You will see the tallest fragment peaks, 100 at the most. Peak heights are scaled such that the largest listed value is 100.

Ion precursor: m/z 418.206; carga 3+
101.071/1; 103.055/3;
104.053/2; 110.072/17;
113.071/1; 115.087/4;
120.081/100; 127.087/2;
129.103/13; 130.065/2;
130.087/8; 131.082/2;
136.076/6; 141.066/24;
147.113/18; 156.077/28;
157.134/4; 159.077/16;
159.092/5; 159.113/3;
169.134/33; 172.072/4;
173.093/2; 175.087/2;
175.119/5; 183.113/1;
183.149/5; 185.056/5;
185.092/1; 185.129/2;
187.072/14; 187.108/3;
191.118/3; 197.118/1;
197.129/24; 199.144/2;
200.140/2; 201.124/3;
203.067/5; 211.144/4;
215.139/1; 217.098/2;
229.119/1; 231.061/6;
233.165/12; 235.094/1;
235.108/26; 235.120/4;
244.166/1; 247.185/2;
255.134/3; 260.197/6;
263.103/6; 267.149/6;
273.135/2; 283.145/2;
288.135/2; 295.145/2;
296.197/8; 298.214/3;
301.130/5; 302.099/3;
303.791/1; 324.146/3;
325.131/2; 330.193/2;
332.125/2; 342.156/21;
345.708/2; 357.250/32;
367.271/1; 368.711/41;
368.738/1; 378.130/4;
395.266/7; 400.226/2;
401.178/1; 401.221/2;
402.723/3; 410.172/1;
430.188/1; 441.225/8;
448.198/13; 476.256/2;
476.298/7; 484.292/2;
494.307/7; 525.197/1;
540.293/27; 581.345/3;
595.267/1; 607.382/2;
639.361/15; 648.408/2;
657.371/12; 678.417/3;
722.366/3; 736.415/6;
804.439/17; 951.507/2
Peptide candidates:
1. ADDFFYHPLK: 99%
PTMs: none; Backbone bonds with an ion: 8 of 9; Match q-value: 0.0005
Interpreted peaks: imm H (110.072), imm F (120.081), y1-H2O (129.103), y1-NH3 (130.087), imm Y (136.076), y1 (147.113), a2 (159.077), b2 (187.072), y2 (260.197), b3 (302.099), y3 (357.250), int(DDF) (378.130), y6++ (402.723), int(DFF) (410.172), int(FYH) (448.198), y7++ (476.256), y4-H2O (476.298), y4 (494.307), int(DDFF) (525.197), int(FFYH) (595.267), y5 (657.371), y6 (804.439), y7 (951.507)

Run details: In terms of species, the sample is from Actinia fragacea. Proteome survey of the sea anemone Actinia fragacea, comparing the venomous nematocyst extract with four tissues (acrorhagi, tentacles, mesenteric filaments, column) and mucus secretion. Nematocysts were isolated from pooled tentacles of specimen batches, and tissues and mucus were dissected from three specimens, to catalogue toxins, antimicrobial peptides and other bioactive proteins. Sample details: extract: SDT buffer protein extract, trypsin digest. Digestion of the proteins employed trypsin. Spectra were acquired by HCD fragmentation; the instrument was Q Exactive HF.